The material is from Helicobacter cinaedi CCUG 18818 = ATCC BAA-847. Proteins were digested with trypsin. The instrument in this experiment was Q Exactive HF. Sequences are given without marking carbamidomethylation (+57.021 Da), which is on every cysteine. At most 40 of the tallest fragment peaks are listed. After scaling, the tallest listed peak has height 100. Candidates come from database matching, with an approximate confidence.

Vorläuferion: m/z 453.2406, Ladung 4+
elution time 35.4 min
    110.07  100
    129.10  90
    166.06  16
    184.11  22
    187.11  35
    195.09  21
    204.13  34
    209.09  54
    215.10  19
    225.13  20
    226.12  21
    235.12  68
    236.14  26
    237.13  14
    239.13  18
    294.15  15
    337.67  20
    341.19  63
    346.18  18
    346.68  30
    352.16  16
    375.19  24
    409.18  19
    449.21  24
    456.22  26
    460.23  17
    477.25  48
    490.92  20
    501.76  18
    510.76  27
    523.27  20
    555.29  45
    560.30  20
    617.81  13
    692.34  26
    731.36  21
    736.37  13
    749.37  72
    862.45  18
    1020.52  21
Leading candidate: NKPHVN[Deamidated]VGTIGHVDHGK
How sure: confident, 98%
PTMs: deamidation on N6 | Formula: C78H124N26O24 | Theoretical neutral mass: 1808.9282 Da | Error: +2.8 ppm | Bond coverage: 13 of 16 | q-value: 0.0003 | Organism: Helicobacter cinaedi | Residues the ladder does not order: N1-K2, G8-T9, G16-K17
Identified fragments: 110.07 (imm H), 129.10 (y1-H2O), 187.11 (y2-NH3), 195.09 (int(GH)), 204.13 (y2), 215.10 (int(VN[Deamidated])), 225.13 (b2-H2O), 226.12 (b2-NH3), 235.12 (int(PH)), 237.13 (int(HV)), 239.13 (b4++), 337.67 (b6-NH3++), 341.19 (y3), 346.18 (b6++), 346.68 (y6++), 352.16 (int(HVN[Deamidated])), 375.19 (y7++), 409.18 (int(GHVD)), 456.22 (y4), 460.23 (b4-NH3), 477.25 (b4), 490.92 (y14+++), 501.76 (y10-H2O++), 510.76 (y10++), 523.27 (y15+++), 555.29 (y5), 560.30 (y11++), 617.81 (y12++), 692.34 (y6), 731.36 (y7-H2O), 749.37 (y7), 862.45 (y8), 1020.52 (y10)